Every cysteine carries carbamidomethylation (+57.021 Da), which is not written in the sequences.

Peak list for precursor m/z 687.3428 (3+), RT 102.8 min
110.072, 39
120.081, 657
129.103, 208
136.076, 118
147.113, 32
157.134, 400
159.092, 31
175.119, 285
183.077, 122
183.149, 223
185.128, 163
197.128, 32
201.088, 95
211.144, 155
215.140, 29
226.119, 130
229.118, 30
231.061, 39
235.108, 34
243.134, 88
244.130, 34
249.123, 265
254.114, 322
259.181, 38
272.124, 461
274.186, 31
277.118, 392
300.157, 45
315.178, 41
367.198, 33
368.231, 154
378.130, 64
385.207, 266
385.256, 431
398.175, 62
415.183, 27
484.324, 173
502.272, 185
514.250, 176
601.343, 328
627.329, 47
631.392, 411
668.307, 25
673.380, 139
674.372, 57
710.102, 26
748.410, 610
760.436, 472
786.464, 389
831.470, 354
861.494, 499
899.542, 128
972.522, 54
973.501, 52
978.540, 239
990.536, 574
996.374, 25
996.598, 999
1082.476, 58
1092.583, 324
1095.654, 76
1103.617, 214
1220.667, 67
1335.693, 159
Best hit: ALDDFYDKNFAEFVPLR (0.99)
Modifications: none
Formula: C97H138N22O28
Mass error: +0.7 ppm
Matched intensity: 37%
Bonds covered: 13 of 16
Source protein: H(+)-transporting two-sector ATPase (551093, A0A7M7II03)
Protein's organism: Apis mellifera
Neutral mass: 2059.007 Da
Order not shown by the fragments: A1-L2, F5-Y6, P15-L16
What each peak is:
| m/z | ion |
|---|---|
| 120.081 | imm(F) |
| 136.076 | imm(Y) |
| 157.134 | a2 |
| 175.119 | y1 |
| 185.128 | b2 |
| 300.157 | b3 |
| 368.231 | y3-NH3 |
| 378.130 | int. DDF |
| 385.256 | y3 |
| 415.183 | b4 |
| 484.324 | y4 |
| 631.392 | y5 |
| 760.436 | y6 |
| 831.470 | y7 |
| 978.540 | y8 |
| 1082.476 | b9 |
| 1092.583 | y9 |
| 1220.667 | y10 |
| 1335.693 | y11 |
Probable co-eluting peptide: FEVPIIAQWIR/2 at m/z 686.39, with b2 277.118, y5 673.380, y6 786.464, y7 899.542, y8 996.598

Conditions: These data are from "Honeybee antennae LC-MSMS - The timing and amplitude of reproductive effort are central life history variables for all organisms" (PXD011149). Organism(s): Apis mellifera. Peptides were generated by digestion with trypsin. Instrument for these spectra: Q Exactive.